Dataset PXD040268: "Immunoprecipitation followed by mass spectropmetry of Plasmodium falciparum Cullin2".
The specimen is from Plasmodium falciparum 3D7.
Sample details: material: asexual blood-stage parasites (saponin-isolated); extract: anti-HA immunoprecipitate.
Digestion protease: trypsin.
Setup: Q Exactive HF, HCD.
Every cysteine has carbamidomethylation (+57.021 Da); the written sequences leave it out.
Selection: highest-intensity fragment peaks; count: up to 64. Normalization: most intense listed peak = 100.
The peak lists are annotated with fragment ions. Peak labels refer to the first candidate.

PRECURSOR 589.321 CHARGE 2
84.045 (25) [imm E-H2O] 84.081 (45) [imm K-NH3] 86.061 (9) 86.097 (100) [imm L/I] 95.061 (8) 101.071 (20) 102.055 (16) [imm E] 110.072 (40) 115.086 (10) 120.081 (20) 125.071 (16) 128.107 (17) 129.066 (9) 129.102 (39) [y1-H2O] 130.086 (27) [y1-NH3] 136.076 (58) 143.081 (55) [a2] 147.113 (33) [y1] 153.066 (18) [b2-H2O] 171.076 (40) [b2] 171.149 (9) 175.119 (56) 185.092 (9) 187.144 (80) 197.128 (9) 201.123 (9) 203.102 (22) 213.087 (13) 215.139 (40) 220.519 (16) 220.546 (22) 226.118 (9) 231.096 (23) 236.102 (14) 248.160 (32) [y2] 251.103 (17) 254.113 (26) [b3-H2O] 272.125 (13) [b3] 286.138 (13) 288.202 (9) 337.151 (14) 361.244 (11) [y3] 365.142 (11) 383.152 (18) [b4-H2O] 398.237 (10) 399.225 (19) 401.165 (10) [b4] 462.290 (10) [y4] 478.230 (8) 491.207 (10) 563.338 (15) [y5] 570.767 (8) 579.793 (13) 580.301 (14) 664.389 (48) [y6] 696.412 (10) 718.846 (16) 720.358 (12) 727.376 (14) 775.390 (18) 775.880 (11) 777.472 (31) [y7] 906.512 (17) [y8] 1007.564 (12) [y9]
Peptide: [+42.0106]-GATEITTTITK [likely, 80%]